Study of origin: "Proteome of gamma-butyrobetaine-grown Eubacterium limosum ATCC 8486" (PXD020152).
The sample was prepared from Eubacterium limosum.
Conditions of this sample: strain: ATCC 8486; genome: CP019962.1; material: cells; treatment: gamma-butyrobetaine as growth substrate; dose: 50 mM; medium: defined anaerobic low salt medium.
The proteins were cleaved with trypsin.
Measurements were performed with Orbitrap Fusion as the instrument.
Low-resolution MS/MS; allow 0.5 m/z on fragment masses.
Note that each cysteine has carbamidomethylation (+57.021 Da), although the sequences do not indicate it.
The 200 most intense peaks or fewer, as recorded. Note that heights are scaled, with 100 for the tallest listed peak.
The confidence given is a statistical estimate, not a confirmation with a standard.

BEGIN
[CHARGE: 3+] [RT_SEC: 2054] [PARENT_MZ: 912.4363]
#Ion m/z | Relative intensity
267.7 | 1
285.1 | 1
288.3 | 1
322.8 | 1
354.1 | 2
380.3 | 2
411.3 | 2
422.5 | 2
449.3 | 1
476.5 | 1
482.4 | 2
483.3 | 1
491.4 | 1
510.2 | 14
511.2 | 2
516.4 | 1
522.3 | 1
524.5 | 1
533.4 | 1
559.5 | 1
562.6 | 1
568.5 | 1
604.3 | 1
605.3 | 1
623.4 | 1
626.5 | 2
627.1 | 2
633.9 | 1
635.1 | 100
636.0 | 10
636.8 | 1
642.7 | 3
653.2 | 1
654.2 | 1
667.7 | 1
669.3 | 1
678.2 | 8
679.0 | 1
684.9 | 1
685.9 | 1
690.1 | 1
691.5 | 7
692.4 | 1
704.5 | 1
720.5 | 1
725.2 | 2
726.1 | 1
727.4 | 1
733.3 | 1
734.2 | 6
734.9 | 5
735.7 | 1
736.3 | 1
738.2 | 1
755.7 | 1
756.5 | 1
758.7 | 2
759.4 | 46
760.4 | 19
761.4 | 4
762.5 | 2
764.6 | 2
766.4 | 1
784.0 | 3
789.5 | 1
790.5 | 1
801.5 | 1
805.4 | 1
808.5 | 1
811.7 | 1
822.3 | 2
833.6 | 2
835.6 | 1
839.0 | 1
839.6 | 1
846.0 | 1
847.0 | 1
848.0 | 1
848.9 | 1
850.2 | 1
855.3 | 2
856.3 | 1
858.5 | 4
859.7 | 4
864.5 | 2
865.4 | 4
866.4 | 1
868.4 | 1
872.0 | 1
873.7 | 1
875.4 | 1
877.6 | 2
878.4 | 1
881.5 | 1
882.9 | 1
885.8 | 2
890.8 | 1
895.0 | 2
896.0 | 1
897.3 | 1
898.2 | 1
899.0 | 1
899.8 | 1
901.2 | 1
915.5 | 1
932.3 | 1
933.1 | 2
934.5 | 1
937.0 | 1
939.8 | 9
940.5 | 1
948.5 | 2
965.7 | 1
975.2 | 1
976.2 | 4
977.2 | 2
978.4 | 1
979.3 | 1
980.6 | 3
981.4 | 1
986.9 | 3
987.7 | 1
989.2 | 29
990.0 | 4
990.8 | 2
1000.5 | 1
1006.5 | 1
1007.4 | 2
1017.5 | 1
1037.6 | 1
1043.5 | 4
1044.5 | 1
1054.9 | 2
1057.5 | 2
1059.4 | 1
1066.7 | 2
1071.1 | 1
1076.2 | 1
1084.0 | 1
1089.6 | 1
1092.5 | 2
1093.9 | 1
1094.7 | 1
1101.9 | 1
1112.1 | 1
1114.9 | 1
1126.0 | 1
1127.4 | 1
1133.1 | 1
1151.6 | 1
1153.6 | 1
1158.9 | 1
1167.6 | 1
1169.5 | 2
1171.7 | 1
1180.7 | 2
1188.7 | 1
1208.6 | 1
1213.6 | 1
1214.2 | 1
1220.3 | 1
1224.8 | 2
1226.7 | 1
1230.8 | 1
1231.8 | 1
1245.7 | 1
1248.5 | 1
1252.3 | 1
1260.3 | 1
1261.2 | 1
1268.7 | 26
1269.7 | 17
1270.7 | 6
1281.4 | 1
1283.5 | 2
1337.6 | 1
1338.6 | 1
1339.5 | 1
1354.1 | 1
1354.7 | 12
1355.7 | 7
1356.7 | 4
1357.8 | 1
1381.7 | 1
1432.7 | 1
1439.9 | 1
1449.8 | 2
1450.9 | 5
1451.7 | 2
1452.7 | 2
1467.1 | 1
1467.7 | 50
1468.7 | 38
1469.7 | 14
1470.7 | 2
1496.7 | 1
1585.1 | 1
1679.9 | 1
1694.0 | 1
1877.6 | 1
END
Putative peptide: EFVDLCNQYGGAIPGAQGVPENMLR
Chance of being right: 0.99
Modified residues: only the fixed ones
Mass error: +1.0 ppm
Bond coverage: 11 of 24
Taxon: Eubacterium limosum
Peak assignments: 635.1 y12++; 678.2 b12++; 691.5 y13++; 759.4 y6+; 760.4 y6+ M+1; 764.6 b6+; 784.0 y16++; 858.5 y7+; 865.4 y17++; 939.8 b18++; 989.2 b19++; 1043.5 y9+; 1044.5 y9+ M+1; 1066.7 y20++; 1169.5 b9+; 1180.7 y22++; 1224.8 b23++; 1268.7 y12+; 1269.7 y12+ M+1; 1354.7 b12+; 1355.7 b12+ M+1; 1467.7 b13+; 1468.7 b13+ M+1